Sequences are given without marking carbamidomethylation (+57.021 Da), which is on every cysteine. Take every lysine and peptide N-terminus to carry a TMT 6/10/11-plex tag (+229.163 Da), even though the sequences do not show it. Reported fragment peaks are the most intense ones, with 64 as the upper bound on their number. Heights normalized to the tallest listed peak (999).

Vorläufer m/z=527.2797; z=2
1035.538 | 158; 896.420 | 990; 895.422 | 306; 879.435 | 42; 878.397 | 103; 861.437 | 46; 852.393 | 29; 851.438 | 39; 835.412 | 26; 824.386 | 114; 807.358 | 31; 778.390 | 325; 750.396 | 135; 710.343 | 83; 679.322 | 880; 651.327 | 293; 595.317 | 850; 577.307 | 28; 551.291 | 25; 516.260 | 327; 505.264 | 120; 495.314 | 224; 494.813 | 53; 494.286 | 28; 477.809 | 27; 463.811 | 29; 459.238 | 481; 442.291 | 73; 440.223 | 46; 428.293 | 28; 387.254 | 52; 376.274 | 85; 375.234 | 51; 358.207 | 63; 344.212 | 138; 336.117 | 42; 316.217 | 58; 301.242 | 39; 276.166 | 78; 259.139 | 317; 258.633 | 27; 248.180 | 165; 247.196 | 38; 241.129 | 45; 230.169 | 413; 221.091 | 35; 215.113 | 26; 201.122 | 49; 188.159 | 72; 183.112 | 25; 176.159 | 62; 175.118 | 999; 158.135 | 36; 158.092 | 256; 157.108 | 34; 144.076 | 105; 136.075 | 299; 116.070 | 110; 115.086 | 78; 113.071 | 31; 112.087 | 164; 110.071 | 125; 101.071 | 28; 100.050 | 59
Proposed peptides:
1) NDGYVTR, probability 0.99
Formula: C42[13C]4H73N12[15N]O15 | Monoisotopic mass: 1052.5454 Da | Mass error: -0.5 ppm | Share of listed intensity explained: 64% | From protein: Sorting nexin-8 (NEMVEDRAFT_v1g248001, A7SXR2) | Neutral mass: 1052.545 Da | Order taken from the database: none
Explained peaks: [(112.09, "immonium R-NH3"), (136.08, "immonium Y"), (157.11, "y1-H2O"), (158.09, "y1-NH3"), (175.12, "y1"), (183.11, "int VT-H2O"), (201.12, "int VT"), (221.09, "int GY"), (230.17, "cleaved tag"), (259.14, "y2-NH3"), (276.17, "y2"), (316.22, "a1"), (336.12, "int DGY"), (344.21, "b1"), (358.21, "y3-NH3"), (375.23, "y3"), (459.24, "b2"), (516.26, "b3"), (577.31, "y5-H2O"), (595.32, "y5"), (651.33, "a4"), (679.32, "b4"), (710.34, "y6"), (750.40, "a5"), (778.39, "b5"), (851.44, "a6"), (879.44, "b6")]

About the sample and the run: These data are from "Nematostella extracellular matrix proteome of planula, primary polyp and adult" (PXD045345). organism=Nematostella vectensis. Conditions of this sample: material: decellularized mesoglea (extracellular matrix). Digestion was done with trypsin. Acquired on Q Exactive.